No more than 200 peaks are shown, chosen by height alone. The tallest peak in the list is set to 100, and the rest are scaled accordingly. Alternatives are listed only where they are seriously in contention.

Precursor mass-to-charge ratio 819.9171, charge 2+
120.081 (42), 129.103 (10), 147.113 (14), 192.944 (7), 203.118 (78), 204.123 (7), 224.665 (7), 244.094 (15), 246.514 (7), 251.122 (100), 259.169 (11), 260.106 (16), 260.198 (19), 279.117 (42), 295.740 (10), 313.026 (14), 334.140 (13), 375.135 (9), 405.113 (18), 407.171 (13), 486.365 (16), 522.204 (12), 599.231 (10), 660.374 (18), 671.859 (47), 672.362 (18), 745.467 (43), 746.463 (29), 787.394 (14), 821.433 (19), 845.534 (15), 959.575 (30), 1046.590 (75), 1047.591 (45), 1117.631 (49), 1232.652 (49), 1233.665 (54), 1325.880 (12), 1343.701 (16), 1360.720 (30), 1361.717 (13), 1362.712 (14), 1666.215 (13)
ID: FMQDASDVMQLLLK
Estimated probability: 75%
Also possible: FMQDASN(+0.98)VMQLLLK [15%]
Explained peaks (best match): 251.122 a2+, 1046.590 y9+, 1233.665 y11+ isotope, 1232.652 y11+, 1117.631 y10+, 671.859 y12-H2O++, 1047.591 y9+ isotope, 745.467 y6+, 120.081 imm(F), 279.117 b2+, 1360.720 y12+, 260.198 y2+, 672.362 y12-H2O++ isotope, 260.106 internal MQ, 486.365 y4+, 1343.701 y12-NH3+, 244.094 internal QD, 147.113 y1+, 1362.712 y12+ 2nd isotope, 407.171 b3+, 1361.717 y12+ isotope, 522.204 b4+, 129.103 y1-H2O+, 375.135 internal MQD

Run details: The sample was obtained from Homo sapiens. Cleavage enzyme: trypsin. Fragmented by HCD.